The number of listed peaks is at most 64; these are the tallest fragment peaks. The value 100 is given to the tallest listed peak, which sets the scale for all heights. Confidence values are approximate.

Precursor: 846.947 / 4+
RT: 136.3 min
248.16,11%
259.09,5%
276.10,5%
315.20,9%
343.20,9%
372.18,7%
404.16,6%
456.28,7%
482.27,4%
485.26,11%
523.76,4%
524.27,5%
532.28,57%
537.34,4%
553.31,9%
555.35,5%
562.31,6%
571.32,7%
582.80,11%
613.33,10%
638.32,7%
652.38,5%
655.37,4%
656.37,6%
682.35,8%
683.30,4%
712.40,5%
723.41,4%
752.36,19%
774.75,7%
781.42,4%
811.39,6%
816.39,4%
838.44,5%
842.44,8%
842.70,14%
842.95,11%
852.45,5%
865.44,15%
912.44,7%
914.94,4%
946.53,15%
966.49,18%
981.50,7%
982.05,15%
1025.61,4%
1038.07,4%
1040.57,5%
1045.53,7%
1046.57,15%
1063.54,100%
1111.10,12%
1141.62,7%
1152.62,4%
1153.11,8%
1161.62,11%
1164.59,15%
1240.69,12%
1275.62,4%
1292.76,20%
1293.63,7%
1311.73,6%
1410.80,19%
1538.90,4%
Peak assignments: 248.16 y2+, 524.27 y4+, 638.32 y5+, 752.36 y6+, 865.44 y7+, 966.49 y8+, 1063.54 y9+, 532.28 y9++, 1164.59 y10+, 582.80 y10++, 1293.63 y11+, 343.20 b4+, 456.28 b5+, 555.35 b6+, 1040.57 b10+, 1141.62 b11+, 571.32 b11++, 1240.69 b12+, 1311.73 b13+, 656.37 b13++, 1410.80 b14+, 1538.90 b15+, 946.53 b19++, 982.05 b20++, 1046.57 b21++, 1111.10 b22++, 1161.62 b23++, 774.75 b23+++, 1045.53 y9-H2O+, 523.76 y9-NH3++, 1275.62 y11-H2O+, 914.94 y17-H2O++, 537.34 b6-H2O+, 562.31 b11-H2O++, 1038.07 b21-NH3++, 1152.62 b23-H2O++, 1153.11 b23-NH3++, 315.20 a4+, 842.44 precursor-H2O++++, 842.70 precursor-NH3++++, 259.09 int. EE, 842.95 precursor-NH3++++ M+1
Best match: TAGILVNKNETVAVKPAANAEETPTLNNFETK - 99%
Calculated mass: 3383.7573 Da
Bonds covered: 20 of 31
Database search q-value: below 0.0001
Organism: Drosophila melanogaster
Order not shown by the fragments: T1-I4, N7-E10, P16-N19, F29-E30, T31-K32

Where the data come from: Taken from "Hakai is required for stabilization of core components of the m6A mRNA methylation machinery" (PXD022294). The sample analysed here came from Drosophila melanogaster. For digestion, trypsin was used. Spectra were recorded on Q Exactive Plus using HCD fragmentation.